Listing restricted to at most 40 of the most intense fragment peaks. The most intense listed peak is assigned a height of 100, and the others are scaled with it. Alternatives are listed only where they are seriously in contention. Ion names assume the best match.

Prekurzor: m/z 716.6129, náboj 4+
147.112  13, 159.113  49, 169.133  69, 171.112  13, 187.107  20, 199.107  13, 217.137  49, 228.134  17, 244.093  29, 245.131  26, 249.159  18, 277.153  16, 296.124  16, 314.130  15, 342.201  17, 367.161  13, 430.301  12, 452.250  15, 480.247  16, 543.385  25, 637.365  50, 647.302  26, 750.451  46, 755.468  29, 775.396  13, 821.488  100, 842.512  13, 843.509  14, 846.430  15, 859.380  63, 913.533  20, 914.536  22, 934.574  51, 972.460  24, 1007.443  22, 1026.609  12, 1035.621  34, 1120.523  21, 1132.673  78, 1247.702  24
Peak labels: y7 at 859.38, a2 at 217.14, y5 at 647.30, b2 at 245.13, y8 at 972.46, y1 at 147.11
Candidates:
* LMLNPQHVQLLFDNEVLPDHMTMK (tentative)

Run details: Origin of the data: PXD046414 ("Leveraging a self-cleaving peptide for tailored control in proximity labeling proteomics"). The analysed material came from Homo sapiens. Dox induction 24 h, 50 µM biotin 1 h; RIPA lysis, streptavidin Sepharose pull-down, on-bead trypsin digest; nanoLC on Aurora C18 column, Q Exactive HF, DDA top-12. The peptides result from digestion with trypsin. Mass spectrometer used: Q Exactive HF. Fragment peaks have been charge-reduced to 1+ wherever their charge could be determined.